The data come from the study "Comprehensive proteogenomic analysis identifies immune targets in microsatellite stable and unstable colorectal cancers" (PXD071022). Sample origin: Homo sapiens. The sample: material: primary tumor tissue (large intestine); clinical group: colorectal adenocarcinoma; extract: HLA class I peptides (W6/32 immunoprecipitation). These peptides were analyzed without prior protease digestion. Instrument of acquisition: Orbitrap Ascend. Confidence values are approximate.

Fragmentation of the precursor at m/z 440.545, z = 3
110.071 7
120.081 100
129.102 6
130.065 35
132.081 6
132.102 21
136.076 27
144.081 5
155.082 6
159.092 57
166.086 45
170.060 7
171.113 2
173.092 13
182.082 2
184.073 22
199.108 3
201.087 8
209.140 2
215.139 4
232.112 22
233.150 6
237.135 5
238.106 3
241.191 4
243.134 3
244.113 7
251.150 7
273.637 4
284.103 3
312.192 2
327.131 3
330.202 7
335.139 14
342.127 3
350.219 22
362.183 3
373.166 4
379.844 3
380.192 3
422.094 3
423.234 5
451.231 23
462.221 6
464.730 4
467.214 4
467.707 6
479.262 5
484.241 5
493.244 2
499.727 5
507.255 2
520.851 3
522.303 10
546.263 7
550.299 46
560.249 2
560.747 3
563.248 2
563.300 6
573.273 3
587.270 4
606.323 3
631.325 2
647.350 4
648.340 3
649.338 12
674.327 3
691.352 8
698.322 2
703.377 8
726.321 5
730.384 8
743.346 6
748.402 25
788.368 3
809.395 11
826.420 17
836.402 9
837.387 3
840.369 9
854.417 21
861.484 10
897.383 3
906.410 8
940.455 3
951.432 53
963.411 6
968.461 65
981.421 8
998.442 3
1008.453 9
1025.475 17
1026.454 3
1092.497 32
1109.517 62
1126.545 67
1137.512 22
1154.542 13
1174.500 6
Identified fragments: y1+ +F 166.086 | b4+ 563.300 | b5+ +Q 691.352 | b6+ +Y 854.417 | b7+ +N 968.461 | b8+ +W 1154.542 | y8-NH3+ 1174.500 | b4-NH3+ 546.263 | b4-NH3++ 273.637 | b5-NH3+ 674.327 | b6-H2O+ 836.402 | b6-NH3+ 837.387 | b7-NH3+ 951.432 | b8-NH3+ 1137.512 | a6+ 826.420 | a8+ 1126.545 | imm. F 120.081 | imm. Y 136.076 | imm. W 159.092
Peptide: KYRDQYNWF
Confidence in the match: firm, 99%
Intensity explained: 44% | Bond coverage: 5 of 8 | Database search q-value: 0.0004 | From protein: C1GALT1-specific chaperone 1 (C1GALT1C1, Q96EU7) | Residues: 132-140 | Protein's organism: Homo sapiens | Order not fixed by the main ion series: K1-D4